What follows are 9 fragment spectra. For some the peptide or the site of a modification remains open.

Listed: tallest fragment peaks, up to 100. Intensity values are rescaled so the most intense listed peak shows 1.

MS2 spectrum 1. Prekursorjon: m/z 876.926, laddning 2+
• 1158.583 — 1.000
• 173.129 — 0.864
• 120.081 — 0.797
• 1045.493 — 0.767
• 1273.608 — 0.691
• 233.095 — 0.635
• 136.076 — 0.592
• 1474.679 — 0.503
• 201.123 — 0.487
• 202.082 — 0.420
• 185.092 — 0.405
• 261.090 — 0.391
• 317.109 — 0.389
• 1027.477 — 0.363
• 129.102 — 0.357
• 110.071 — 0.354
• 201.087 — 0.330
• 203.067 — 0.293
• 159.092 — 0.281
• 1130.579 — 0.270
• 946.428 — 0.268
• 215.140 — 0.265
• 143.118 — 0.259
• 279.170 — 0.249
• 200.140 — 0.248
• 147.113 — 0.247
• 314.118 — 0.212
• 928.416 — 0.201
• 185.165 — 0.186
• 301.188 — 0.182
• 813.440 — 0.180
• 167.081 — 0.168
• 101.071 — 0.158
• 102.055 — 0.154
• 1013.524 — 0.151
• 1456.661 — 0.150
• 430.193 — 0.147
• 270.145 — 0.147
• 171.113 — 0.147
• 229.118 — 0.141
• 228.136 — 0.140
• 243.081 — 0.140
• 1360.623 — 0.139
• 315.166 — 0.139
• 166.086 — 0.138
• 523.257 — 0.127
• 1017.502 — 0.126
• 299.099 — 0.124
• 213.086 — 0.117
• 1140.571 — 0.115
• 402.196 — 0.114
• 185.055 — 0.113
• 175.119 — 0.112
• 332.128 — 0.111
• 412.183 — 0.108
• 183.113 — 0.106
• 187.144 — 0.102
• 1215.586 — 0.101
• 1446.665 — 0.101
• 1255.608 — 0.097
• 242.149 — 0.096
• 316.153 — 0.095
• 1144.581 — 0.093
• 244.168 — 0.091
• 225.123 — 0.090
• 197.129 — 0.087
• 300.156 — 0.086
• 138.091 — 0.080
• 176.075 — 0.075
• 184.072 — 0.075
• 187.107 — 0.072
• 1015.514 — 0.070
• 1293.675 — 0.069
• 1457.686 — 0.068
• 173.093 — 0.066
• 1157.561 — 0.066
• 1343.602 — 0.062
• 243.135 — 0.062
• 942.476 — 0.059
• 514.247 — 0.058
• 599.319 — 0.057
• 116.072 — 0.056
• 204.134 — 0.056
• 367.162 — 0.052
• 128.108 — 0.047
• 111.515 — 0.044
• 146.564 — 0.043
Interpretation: EMAETLRDVIDSNIF
Match probability: 99%
Matched intensity: 62% | Neutral mass: 1751.837 Da | Order not fixed by the main ion series: E1-M2, E4-D8
Fragment annotation:
102.055	a(1)
120.081	imm F
166.086	y(1)
173.093	internal AE-CO
184.072	internal SN-H2O
185.055	internal DS-H2O
187.144	internal TL-CO
197.129	internal TL-H2O
200.140	internal NI-CO
201.087	internal AE
201.123	internal ID-CO
202.082	internal SN
203.067	internal DS
215.140	internal TL
228.136	internal NI
229.118	internal ID
233.095	a(2)
243.081	b(2)-H2O
261.090	b(2)
279.170	y(2)
299.099	internal DSN-H2O
314.118	b(3)-H2O
315.166	internal SNI
317.109	internal DSN
332.128	b(3)
430.193	internal IDSN
514.247	b(9)-H2O²⁺
523.257	b(9)²⁺
928.416	b(8)-H2O
946.428	b(8)
1017.502	a(9)
1027.477	b(9)-H2O
1045.493	b(9)
1130.579	a(10)
1140.571	b(10)-H2O
1158.583	b(10)
1255.608	b(11)-H2O
1273.608	b(11)
1343.602	b(12)-NH3
1360.623	b(12)
1456.661	b(13)-H2O
1474.679	b(13)

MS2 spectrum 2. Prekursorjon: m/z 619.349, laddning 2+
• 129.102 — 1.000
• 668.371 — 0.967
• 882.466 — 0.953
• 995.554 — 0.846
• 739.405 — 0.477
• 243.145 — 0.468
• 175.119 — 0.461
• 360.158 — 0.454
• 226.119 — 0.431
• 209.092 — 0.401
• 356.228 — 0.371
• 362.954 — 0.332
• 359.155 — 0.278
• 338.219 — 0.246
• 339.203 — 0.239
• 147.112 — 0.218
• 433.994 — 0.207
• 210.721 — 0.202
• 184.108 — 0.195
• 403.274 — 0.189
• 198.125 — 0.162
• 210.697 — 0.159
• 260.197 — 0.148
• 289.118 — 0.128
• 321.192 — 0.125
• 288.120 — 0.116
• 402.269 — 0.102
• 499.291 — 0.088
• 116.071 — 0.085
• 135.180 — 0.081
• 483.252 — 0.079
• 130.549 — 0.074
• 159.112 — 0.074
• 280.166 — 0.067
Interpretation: NKLE[Methyl]APAPIDR
Match probability: 90%
Matched intensity: 54% | Neutral mass: 1236.683 Da | Order not fixed by the main ion series: N1-K2, P6-D10
Fragment annotation:
175.119	y(1)
226.119	b(2)-NH3
243.145	b(2)
338.219	b(3)-H2O
339.203	b(3)-NH3
356.228	b(3)
483.252	y(4)-NH3
499.291	b(4)
668.371	y(6)
739.405	y(7)
882.466	y(8)
995.554	y(9)

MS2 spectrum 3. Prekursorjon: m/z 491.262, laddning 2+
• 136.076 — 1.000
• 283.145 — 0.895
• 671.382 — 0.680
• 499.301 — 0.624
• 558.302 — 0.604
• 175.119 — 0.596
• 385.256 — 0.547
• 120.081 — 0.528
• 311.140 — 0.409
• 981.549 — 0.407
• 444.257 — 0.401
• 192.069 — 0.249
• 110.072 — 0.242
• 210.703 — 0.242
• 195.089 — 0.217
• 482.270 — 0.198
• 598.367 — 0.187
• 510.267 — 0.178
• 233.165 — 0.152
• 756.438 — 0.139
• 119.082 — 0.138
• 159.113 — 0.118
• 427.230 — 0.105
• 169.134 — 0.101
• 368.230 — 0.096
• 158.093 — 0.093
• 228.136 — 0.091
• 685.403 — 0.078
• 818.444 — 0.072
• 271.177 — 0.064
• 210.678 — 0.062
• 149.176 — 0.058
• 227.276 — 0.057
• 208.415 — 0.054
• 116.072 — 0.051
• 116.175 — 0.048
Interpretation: YFINPTGR[Methyl]
Match probability: 45%
Also possible: none of these [55%]
Neutral mass: 980.509 Da
Fragment annotation:
120.081	imm F
136.076	imm Y
228.136	internal IN
283.145	a(2)
311.140	b(2)
427.230	y(4)-NH3
444.257	y(4)
558.302	y(5)
671.382	y(6)
818.444	y(7)

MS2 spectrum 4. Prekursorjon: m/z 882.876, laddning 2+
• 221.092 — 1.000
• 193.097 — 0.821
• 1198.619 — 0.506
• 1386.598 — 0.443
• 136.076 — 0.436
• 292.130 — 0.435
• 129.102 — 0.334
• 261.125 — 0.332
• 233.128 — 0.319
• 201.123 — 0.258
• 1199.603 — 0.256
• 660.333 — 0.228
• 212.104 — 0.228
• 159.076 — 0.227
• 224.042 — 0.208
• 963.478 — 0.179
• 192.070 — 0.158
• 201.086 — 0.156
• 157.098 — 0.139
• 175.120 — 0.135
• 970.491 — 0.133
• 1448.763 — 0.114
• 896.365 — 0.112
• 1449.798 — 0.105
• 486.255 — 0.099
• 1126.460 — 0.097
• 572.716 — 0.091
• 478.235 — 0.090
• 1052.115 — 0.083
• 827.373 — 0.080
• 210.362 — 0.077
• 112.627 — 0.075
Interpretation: GYASPYMVTDSDKMEA
Match probability: 90%
Matched intensity: 59% | Neutral mass: 1763.737 Da | Order not fixed by the main ion series: G1-Y2, P5-Y6, M7-V8, T9-D12, K13-A16
Fragment annotation:
136.076	imm Y
159.076	internal AS
193.097	a(2)
201.086	y(2)-H2O
201.123	internal VT
221.092	b(2)
233.128	internal PY-CO
261.125	internal PY
292.130	b(3)
478.235	y(4)
896.365	y(8)
1126.460	y(10)
1386.598	y(12)

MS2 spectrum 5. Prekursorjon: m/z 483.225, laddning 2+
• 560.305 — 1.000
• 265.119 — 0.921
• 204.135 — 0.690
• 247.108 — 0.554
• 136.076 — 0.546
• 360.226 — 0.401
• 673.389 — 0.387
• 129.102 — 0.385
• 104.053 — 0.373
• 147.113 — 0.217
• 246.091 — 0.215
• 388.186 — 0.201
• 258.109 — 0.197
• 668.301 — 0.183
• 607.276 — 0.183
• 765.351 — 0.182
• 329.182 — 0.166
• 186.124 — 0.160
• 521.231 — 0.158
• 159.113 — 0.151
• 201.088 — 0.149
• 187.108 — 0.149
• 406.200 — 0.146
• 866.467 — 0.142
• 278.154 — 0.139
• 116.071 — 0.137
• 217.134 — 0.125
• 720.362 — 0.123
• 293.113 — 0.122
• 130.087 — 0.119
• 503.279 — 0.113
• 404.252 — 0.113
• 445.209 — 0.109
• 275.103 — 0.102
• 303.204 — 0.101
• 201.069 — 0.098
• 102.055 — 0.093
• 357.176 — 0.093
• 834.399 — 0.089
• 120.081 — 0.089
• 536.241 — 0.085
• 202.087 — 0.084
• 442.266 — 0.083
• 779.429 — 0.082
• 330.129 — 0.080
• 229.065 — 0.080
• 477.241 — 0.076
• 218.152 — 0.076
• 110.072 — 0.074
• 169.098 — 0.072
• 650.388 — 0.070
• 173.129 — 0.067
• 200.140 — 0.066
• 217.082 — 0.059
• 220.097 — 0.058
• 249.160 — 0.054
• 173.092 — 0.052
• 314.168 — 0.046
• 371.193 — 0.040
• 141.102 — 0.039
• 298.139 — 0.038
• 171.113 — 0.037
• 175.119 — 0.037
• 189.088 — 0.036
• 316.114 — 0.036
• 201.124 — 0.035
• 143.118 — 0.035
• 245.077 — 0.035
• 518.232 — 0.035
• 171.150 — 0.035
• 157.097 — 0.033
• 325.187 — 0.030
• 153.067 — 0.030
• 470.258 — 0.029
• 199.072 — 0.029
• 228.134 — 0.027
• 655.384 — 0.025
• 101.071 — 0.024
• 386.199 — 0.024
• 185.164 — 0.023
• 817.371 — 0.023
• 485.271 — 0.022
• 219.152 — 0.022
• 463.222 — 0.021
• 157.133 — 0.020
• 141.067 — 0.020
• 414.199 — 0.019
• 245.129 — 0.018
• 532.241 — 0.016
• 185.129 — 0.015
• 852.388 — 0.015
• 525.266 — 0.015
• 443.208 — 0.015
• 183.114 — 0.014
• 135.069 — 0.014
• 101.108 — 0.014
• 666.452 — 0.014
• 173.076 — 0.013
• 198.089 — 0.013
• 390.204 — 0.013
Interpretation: MNIAEQ[Deamidated]MK
Match probability: 90%
Matched intensity: 18% | Neutral mass: 964.435 Da | Order not fixed by the main ion series: E5-Q6
Fragment annotation:
101.108	imm K
102.055	imm E
104.053	imm M
129.102	y(1)-H2O
130.087	y(1)-NH3
147.113	y(1)
229.065	b(2)-NH3
246.091	b(2)
278.154	y(2)
518.232	y(4)-H2O
536.241	y(4)
607.276	y(5)
720.362	y(6)
817.371	y(7)-NH3
834.399	y(7)

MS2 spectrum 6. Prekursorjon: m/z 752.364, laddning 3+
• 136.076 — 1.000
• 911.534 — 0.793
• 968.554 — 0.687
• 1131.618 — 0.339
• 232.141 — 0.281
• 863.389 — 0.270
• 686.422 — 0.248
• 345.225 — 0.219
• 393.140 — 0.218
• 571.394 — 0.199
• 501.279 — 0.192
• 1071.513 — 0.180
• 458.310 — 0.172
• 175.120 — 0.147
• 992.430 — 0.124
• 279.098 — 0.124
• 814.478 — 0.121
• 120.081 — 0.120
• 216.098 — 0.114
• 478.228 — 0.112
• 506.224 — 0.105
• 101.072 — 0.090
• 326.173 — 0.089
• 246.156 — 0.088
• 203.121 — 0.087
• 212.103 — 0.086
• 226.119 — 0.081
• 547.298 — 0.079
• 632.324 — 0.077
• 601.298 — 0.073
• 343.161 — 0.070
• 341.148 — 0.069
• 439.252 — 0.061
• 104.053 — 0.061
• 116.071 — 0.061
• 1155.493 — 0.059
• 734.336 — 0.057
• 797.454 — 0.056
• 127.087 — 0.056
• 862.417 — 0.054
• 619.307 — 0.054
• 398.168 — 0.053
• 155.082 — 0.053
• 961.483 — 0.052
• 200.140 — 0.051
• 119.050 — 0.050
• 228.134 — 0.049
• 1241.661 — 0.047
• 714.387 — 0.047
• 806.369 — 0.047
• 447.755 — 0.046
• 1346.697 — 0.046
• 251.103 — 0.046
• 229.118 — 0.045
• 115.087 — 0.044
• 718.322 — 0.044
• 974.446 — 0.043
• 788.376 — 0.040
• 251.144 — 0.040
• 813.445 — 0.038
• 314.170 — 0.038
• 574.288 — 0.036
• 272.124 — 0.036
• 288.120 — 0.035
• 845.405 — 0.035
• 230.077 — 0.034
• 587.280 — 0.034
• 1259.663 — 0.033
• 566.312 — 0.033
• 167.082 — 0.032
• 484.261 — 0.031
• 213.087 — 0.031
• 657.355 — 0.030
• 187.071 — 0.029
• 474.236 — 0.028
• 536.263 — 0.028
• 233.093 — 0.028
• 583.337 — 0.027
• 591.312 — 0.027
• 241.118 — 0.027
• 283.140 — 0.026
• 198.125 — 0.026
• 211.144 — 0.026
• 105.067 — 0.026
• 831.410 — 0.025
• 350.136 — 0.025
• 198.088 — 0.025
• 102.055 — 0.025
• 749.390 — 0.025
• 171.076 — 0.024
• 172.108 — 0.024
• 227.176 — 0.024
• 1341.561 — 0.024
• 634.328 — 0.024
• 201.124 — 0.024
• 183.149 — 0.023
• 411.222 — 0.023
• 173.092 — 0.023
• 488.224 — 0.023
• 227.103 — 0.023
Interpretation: no reliable match
Neutral mass: 2254.070 Da

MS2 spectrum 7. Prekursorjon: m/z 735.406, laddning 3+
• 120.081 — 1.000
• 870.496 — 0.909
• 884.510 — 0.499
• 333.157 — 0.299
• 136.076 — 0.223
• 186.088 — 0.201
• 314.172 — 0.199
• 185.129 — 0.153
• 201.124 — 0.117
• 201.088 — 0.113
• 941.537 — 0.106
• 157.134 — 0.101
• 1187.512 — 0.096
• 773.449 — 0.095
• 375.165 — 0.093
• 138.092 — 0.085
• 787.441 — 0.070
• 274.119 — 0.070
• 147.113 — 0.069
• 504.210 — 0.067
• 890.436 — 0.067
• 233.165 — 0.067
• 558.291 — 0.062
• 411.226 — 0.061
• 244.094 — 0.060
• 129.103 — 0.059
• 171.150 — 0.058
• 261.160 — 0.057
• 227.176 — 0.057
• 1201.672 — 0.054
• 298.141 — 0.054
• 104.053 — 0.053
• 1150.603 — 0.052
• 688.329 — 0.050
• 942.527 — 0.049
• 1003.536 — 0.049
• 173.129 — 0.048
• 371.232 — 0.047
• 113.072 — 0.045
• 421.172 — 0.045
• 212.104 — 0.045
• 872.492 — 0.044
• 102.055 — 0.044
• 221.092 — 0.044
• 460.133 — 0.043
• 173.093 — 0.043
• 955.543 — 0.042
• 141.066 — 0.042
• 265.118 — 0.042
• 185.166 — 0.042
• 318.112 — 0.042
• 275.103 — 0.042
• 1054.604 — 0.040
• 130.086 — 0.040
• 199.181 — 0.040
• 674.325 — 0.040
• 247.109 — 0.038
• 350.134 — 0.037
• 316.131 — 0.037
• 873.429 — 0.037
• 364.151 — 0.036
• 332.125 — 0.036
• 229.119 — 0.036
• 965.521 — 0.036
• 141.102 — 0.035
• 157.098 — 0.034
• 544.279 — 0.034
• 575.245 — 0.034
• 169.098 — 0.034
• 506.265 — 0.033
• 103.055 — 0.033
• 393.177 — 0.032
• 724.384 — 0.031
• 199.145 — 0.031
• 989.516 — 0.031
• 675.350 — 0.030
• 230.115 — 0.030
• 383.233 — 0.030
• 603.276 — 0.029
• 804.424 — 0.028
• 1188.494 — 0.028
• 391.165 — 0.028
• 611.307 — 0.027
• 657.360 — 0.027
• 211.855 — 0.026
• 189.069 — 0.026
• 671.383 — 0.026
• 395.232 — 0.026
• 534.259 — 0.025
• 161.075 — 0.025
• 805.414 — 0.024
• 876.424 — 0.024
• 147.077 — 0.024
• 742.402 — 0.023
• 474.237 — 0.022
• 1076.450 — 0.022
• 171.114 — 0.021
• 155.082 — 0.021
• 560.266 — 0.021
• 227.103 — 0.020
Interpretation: NAFPE[Methyl]GLFIFLAPPSLSELK
Match probability: 35%
Also possible: none of these [65%]
Neutral mass: 2203.196 Da
Fragment annotation:
102.055	imm E
120.081	imm F
129.103	y(1)-H2O
130.086	y(1)-NH3
141.102	internal AP-CO
147.113	y(1)
157.134	internal LA-CO
169.098	internal AP
171.114	internal GL
173.093	internal E[Methyl]G-CO
173.129	internal SL-CO
185.129	internal LA
186.088	b(2)
201.088	internal E[Methyl]G
201.124	internal SL
233.165	internal LF-CO
261.160	internal LF
298.141	internal PE[Methyl]G
314.172	internal E[Methyl]GL
316.131	b(3)-NH3
333.157	b(3)
371.232	y(3)-H2O
395.232	internal PPSL
411.226	internal PE[Methyl]GL
558.291	internal PE[Methyl]GLF
611.307	internal PPSLSE
671.383	internal PE[Methyl]GLFI
773.449	y(7)
870.496	y(8)
873.429	b(8)-NH3
890.436	b(8)
941.537	y(9)
1003.536	b(9)
1054.604	y(10)
1150.603	b(10)
1201.672	y(11)

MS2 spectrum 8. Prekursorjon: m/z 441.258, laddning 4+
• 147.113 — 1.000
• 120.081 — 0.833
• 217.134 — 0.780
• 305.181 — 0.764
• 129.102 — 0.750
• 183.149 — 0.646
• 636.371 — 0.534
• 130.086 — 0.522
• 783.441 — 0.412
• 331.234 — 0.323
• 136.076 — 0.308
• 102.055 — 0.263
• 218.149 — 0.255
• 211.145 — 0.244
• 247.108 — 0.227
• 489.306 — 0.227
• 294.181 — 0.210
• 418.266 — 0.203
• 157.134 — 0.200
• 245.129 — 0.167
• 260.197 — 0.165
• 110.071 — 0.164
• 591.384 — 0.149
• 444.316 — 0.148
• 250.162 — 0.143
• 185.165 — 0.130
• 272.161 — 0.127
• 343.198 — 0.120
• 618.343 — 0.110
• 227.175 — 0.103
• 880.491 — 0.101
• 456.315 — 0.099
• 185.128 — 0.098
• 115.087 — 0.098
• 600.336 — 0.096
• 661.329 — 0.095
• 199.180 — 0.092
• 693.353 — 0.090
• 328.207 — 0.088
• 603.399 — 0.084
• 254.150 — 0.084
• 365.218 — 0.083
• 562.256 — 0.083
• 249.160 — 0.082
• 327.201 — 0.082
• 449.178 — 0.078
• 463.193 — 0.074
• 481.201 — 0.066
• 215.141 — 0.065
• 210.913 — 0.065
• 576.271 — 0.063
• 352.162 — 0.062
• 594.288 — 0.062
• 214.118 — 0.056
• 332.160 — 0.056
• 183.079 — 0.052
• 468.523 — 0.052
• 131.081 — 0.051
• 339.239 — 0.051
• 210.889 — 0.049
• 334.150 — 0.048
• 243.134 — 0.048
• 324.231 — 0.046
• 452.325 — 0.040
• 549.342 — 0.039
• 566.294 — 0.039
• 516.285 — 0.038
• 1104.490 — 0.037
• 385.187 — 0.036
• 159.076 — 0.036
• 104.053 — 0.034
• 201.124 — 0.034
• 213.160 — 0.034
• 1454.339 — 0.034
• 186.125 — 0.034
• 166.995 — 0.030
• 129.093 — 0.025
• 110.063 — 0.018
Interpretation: E[Methyl]AHELVKPILEAISAK
Match probability: 85%
Also possible: none of these [15%]
Matched intensity: 40% | Neutral mass: 1761.003 Da | Order not fixed by the main ion series: E1-H3, K7-L10
Fragment annotation:
102.055	imm E
110.071	imm H
129.102	y(1)-H2O
130.086	y(1)-NH3
147.113	y(1)
201.124	y(2)-NH3
218.149	y(2)
254.150	internal AIS-H2O
272.161	internal AIS
305.181	y(3)
334.150	b(3)-H2O
339.239	internal KPI
343.198	internal AISA
352.162	b(3)
418.266	y(4)
452.325	internal KPIL
463.193	b(4)-H2O
481.201	b(4)
489.306	y(5)
566.294	a(5)
576.271	b(5)-H2O
594.288	b(5)
600.336	y(6)-H2O
618.343	y(6)
693.353	b(6)

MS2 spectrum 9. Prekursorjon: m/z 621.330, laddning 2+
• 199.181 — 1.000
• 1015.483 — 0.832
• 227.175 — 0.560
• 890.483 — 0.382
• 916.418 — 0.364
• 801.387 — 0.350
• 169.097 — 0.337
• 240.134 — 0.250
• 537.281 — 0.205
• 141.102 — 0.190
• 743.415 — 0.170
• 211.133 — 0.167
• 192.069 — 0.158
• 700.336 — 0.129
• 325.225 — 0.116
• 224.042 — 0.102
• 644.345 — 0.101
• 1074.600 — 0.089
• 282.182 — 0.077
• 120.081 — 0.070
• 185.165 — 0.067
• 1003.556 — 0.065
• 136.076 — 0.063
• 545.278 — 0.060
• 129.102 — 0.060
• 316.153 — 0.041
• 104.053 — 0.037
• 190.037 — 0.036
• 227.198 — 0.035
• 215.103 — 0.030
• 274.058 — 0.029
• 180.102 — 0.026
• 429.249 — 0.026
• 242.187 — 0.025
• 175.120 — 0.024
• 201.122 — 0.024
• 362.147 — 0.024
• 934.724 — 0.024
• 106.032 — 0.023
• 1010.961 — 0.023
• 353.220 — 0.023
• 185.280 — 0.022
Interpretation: IIVDTYGGYAR[Methyl]
Match probability: 50%
Also possible: none of these [50%]
Neutral mass: 1240.645 Da
Fragment annotation:
136.076	imm Y
199.181	a(2)
215.103	internal VD
227.175	b(2)
316.153	internal VDT
537.281	y(5)
700.336	y(6)
801.387	y(7)
916.418	y(8)
1015.483	y(9)

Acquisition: The analysed material came from Bacillus subtilis subsp. subtilis str. 168. Proteolysis: trypsin. What were the spectra measured on? Q Exactive.